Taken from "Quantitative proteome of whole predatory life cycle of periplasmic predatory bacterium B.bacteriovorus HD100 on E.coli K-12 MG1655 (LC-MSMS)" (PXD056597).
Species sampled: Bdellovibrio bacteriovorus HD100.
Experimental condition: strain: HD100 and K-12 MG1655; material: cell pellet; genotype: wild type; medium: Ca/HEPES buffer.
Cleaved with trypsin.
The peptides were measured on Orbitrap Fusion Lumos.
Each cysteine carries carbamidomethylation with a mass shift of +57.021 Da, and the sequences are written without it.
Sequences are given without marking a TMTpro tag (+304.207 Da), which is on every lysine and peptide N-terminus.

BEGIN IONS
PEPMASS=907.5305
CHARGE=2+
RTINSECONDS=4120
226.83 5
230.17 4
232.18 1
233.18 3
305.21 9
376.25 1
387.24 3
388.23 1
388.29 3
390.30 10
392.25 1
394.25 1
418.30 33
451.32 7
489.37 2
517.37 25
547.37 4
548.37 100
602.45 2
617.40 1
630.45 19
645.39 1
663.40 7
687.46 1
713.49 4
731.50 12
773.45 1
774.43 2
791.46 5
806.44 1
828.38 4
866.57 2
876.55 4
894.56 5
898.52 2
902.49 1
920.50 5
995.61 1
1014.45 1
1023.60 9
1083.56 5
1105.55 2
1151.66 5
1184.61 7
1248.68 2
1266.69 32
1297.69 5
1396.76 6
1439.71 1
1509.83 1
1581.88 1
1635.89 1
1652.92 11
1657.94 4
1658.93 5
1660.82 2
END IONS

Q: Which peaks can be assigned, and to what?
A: 548.37 [y2]; 418.30 [b1]; 1266.69 [b8]; 517.37 [b2]; 630.45 [b3]; 731.50 [b4]; 390.30 [a1]; 1023.60 [b6]; 305.21 [whole tag]; 663.40 [y3]; 451.32 [y1]; 1184.61 [y7]; 1396.76 [y9]; 920.50 [y5]; 1083.56 [y6]; 894.56 [b5]; 1297.69 [y8]; 791.46 [y4]; 1151.66 [b7]; 876.55 [b5-H2O]; 713.49 [b4-H2O]; 898.52 [parent-H2O++]; 1248.68 [b8-H2O]; 774.43 [y4-NH3]; 602.45 [a3]; 489.37 [a2]; 866.57 [a5]; 902.49 [y5-H2O]; 645.39 [y3-H2O]; 773.45 [y4-H2O]; 995.61 [a6]

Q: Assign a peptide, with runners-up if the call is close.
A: IVLTYEQDPK
Reliability: very strong, 99%
Looks chimeric with: ALQAIADSYSSTQR/2 at m/z 907.98, with 617.40 [b3]; 828.38 [y7]; 1014.45 [y9]; 1439.71 [y13]